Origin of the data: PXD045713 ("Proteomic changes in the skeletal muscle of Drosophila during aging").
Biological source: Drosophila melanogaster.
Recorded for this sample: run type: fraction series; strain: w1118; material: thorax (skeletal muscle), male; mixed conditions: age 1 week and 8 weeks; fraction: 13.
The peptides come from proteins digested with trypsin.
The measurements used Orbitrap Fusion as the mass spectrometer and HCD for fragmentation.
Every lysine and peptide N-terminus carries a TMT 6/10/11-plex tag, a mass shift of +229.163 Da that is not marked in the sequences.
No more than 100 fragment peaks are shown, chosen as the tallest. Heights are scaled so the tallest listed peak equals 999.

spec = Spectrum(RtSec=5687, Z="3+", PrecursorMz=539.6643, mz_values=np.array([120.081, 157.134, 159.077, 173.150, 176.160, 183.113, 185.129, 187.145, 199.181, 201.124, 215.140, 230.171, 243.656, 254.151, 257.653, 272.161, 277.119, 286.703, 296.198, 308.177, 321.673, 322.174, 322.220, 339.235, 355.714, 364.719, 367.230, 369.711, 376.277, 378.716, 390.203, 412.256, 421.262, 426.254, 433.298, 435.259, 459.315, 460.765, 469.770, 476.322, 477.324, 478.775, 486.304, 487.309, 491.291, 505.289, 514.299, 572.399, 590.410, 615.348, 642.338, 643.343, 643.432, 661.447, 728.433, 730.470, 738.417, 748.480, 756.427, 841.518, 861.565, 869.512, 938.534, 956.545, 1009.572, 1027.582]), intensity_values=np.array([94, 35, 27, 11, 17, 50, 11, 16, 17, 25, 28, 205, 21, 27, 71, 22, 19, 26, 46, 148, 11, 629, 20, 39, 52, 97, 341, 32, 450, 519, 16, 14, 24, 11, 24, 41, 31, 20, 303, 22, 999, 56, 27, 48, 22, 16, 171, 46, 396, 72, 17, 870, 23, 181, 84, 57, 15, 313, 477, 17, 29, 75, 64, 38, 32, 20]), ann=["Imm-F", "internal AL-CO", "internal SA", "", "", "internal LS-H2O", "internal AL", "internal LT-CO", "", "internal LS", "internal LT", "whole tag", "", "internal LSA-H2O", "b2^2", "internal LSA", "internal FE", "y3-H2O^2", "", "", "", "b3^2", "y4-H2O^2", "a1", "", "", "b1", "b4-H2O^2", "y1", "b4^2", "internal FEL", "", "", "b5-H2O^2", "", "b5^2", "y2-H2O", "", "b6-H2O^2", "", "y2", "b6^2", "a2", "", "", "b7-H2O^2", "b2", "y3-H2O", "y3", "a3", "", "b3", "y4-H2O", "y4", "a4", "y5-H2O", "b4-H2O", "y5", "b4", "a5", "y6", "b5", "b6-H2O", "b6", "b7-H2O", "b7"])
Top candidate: HFELLSALTK (99%)
Mods: only the fixed ones | Mass error: +0.5 ppm | Matched intensity: 92% | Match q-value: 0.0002